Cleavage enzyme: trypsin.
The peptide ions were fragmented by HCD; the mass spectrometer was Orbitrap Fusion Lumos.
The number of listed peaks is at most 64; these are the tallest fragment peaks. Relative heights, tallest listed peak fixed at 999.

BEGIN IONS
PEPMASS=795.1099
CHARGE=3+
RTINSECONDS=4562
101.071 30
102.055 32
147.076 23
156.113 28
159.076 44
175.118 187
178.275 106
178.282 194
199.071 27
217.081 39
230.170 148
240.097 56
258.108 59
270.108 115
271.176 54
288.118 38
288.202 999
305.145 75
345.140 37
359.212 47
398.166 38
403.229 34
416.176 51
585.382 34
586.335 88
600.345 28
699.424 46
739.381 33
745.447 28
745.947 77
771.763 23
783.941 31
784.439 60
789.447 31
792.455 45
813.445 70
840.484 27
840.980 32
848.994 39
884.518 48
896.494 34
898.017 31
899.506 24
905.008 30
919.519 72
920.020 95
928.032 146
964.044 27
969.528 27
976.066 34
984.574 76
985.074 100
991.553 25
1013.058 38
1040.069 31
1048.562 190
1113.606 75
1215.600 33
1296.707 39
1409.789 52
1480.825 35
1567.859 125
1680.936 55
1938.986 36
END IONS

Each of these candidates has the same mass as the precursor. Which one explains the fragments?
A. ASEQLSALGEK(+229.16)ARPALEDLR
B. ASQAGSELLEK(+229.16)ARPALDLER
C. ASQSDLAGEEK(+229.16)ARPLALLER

ASEQLSALGEK(+229.16)ARPALEDLR, candidate A. b and y ions that find a matching peak: 14 for A, 5 for B and 2 for C.

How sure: confident
Marked peaks: 101.071: immonium Q, 102.055: immonium E, 159.076: b2+, 175.118: y1+, 199.071: internal SE-H2O, 217.081: internal SE, 230.170: intact tag, 240.097: internal EQ-H2O, 258.108: internal EQ, 270.108: b3-H2O+, 271.176: y2-NH3+, 288.118: b3+, 288.202: y2+, 345.140: internal SEQ, 398.166: b4-H2O+, 403.229: y3+, 416.176: b4+, 699.424: y10++, 783.941: y12-NH3++, 792.455: y12++, 813.445: y7+, 840.484: y13-NH3++, 840.980: y13-NH3++ M+1, 848.994: y13++, 884.518: y14++, 919.519: y15-NH3++, 920.020: y15-NH3++ M+1, 928.032: y15++, 976.066: y16-NH3++, 984.574: y16++, 985.074: y16++ M+1, 1048.562: b18++